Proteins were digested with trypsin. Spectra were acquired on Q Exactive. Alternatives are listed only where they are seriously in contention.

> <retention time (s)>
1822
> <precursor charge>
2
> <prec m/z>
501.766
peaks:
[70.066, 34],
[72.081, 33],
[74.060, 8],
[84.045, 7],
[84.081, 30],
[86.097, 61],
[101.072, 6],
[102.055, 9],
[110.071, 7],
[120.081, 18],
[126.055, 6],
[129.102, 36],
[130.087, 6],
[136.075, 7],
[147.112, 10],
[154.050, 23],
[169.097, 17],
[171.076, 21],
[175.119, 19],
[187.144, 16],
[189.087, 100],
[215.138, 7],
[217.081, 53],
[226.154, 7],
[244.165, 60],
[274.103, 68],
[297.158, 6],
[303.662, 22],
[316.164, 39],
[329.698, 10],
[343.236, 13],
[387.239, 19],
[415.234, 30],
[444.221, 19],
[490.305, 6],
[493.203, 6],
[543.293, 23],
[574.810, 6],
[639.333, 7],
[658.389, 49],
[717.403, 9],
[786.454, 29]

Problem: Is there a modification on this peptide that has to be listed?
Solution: None.

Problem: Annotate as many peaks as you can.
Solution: y1+ +K (147.112), y2+ +P (244.165), y3+ +V (343.236), y4+ +F (490.305), y6+ +PA (658.389), y6++ (329.698), y8+ +GA (786.454), b2+ +SE (217.081), b3+ +G (274.103), y1-H2O+ (129.102), y1-NH3+ (130.087), y2-H2O+ (226.154), a2+ (189.087), AP internal (169.097), GAPA internal (297.158), PAF internal (316.164), PAFV internal (415.234), P immonium (70.066), V immonium (72.081), E-H2O immonium (84.045), K-NH3 immonium (84.081), E immonium (102.055), F immonium (120.081)

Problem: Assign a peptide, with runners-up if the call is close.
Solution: SEGAPAFVPK
Reliability: secure

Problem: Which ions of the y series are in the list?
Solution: y1, y2, y3, y4, y6 and y8.

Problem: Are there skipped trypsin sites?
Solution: It has none.

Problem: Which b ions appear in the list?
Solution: b2 and b3.